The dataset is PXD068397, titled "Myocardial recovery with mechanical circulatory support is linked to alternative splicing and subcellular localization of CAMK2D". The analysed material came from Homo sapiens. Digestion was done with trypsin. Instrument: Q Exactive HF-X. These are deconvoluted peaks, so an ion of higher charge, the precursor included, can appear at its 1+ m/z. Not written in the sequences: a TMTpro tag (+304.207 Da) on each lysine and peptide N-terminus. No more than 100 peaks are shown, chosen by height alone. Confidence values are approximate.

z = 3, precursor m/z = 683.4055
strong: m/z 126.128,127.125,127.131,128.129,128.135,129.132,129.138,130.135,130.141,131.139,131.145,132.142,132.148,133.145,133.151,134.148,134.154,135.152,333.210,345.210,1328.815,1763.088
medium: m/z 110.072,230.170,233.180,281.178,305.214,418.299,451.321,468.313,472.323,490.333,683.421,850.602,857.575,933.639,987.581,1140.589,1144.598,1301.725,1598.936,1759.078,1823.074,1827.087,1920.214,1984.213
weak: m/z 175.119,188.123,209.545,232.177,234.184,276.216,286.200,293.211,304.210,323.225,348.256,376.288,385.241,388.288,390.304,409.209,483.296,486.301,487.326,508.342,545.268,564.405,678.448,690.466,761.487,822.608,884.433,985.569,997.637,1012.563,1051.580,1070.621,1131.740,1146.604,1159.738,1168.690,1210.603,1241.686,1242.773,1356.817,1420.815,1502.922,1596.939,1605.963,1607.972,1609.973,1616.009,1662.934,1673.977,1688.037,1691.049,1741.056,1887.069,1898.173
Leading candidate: LKM(+15.99)PEM(+15.99)NIK
Est. probability: 0.90
Mods: oxidation on M3 and oxidation on M6
Molecular formula: C72[13C]21H161N15[15N]6O24S2
Calculated mass: 2047.1991 Da
Bonds covered: 6 of 8
Order not shown by the fragments: P4-M6
Interpreted peaks: 451.321 y1, 564.405 y2, 678.448 y3, 1051.580 y6, 418.299 b1, 850.602 b2, 997.637 b3, 761.487 y4-CH4SO, 987.581 y6-CH4SO, 933.639 b3-CH4SO, 1159.738 b5-CH4SO, 1420.815 b7-CH4SO, 390.304 a1, 822.608 a2, 305.214 cleaved tag, 126.128 reporter, 127.125 reporter, 127.131 reporter, 128.129 reporter, 128.135 reporter, 129.132 reporter, 129.138 reporter, 130.135 reporter, 130.141 reporter, 131.139 reporter, 131.145 reporter, 132.142 reporter, 132.148 reporter, 133.145 reporter, 133.151 reporter, 134.148 reporter, 134.154 reporter, 135.152 reporter